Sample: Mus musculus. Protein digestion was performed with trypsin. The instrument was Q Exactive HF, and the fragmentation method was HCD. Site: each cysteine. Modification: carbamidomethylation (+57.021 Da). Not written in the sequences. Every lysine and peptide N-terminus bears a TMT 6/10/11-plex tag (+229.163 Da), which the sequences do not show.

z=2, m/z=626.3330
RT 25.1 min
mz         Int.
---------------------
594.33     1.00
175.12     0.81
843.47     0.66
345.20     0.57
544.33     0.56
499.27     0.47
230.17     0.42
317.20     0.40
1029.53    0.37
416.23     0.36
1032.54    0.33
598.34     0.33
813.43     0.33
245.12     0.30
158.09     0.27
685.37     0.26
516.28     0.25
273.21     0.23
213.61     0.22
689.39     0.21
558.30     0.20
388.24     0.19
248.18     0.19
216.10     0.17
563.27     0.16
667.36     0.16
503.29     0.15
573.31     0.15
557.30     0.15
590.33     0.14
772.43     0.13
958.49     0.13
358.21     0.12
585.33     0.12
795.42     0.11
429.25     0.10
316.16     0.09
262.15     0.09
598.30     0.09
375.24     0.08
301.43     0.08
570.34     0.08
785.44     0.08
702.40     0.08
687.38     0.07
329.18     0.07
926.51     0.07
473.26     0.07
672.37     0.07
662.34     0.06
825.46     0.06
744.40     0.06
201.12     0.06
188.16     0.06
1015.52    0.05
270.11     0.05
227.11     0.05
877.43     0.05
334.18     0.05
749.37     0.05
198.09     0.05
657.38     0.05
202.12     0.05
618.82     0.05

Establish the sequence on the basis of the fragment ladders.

In neutral form, the 2+ precursor at m/z 626.3330 has a mass of 1250.651 Da.

y ladder, read from the C-terminal end, beginning with water plus a proton (19.018):
y1 175.12: +156.10 = R
y2 262.15: +87.03 = S
y3 375.24: +113.09 = L/I
y4 503.29: +128.05 = Q
y5 590.33: +87.04 = S
y6 689.39: +99.06 = V
Intact peptide (MH+) less the final y ion: 562.27 = a gap, perhaps M(+15.99) + W, after taking off the terminal +229.16

From a start of one proton (1.007), the b ions read from the N-terminal end:
b1 345.20: +344.19 = D with the terminal +229.16
b2 416.23: +71.03 = A
b3 563.27: +147.04 = M(+15.99)
b4 662.34: +99.07 = V
b5 749.37: +87.03 = S
b6 877.43: +128.06 = Q
The gap from the last b ion to the whole peptide (MH+, less water) is 356.22, which corresponds to a gap (residues unknown)

The peptide comes out as DAM(ox)VSQLSR, calculated mass 1250.649 Da. Caveat: nothing in these steps tells L from I.

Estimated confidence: almost certain
Ions assigned:
594.33	prec-CH4SO^2
175.12	y1
843.47	y8-CH4SO
345.20	b1
499.27	b3-CH4SO
230.17	cleaved tag
317.20	a1
416.23	b2
598.34	b4-CH4SO
813.43	b6-CH4SO
245.12	y2-NH3
158.09	y1-NH3
685.37	b5-CH4SO
689.39	y6
388.24	a2
563.27	b3
503.29	y4
590.33	y5
772.43	y7-CH4SO
358.21	y3-NH3
262.15	y2
375.24	y3
329.18	internal SQL
926.51	b7-CH4SO
672.37	y6-NH3
662.34	b4
877.43	b6
749.37	b5